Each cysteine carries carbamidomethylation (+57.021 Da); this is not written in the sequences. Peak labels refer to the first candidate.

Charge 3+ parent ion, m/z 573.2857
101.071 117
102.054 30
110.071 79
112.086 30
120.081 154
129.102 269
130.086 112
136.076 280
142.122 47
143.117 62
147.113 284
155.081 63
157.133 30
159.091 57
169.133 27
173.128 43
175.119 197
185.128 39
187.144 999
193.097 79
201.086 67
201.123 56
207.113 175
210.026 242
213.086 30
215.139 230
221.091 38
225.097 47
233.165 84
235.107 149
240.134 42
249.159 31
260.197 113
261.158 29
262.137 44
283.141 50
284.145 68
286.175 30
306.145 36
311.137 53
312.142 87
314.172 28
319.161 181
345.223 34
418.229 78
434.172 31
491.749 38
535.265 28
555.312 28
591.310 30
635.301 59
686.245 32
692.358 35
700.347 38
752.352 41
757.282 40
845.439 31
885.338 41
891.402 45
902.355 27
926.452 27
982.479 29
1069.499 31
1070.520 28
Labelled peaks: y1 (175.12); immonium Q (101.07); b2 (155.08); b12-NH3++ (635.30); y8++ (491.75); b13++ (700.35); y9 (1069.50); immonium R-NH3 (112.09); y8 (982.48); y9++ (535.27)
Proposed sequence: GPPSRPGSRLDQIGSR with a calcium ion in place of two protons (+37.947 Da) (unlocalised) [25%] or anything else [75%]
Precursor neutral mass: 1716.835 Da

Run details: Enzyme used for proteolysis: trypsin. The instrument was Q Exactive Plus, and the fragmentation method was HCD.